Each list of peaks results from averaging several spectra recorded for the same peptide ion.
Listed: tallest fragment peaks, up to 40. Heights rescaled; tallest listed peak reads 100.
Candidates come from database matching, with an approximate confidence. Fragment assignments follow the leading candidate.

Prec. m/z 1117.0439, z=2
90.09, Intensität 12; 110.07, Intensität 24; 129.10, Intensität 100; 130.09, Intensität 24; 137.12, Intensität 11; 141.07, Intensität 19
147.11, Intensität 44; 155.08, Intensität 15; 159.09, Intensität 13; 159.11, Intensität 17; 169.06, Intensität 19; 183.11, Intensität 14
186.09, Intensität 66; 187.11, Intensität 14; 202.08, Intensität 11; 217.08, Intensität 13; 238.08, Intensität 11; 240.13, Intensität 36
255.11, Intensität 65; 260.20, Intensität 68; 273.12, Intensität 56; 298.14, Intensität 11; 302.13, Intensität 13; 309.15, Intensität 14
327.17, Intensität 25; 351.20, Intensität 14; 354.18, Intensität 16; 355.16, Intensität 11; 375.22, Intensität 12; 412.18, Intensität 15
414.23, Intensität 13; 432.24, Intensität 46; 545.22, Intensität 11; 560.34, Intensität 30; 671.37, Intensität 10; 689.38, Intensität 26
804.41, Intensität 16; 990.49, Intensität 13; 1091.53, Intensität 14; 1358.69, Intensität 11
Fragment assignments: 147.11 [y(1) +K], 260.20 [y(2) +L], 375.22 [y(3) +D], 432.24 [y(4) +G], 560.34 [y(5) +K], 689.38 [y(6) +E], 804.41 [y(7) +D], 990.49 [y(8) +W], 1091.53 [y(9) +T], 1358.69 [y(12) +GPL], 186.09 [b(2) +AN], 273.12 [b(3) +S], 129.10 [y(1)-H2O], 130.09 [y(1)-NH3], 414.23 [y(4)-H2O], 671.37 [y(6)-H2O], 169.06 [b(2)-NH3], 255.11 [b(3)-H2O], 354.18 [b(4)-H2O], 355.16 [b(4)-NH3], 155.08 [int(GP)], 159.11 [int(SV-CO)], 187.11 [int(SV)], 202.08 [int(NS)], 217.08 [int(DT)], 302.13 [int(SVD)], 159.09 [immonium W]
Proposed sequence: ANSVDTVM(cam)GPLTWDEKGDLK (0.98)
Modified residues: carbamidomethylation on M8 | Molecular formula: C96H153N25O34S | Explained intensity: 78% | Bond coverage: 12 of 19 | Order not fixed by the main ion series: A1-N2, V4-M8, G9-L11

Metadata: This sample is of Escherichia coli origin. Fragmentation by HCD.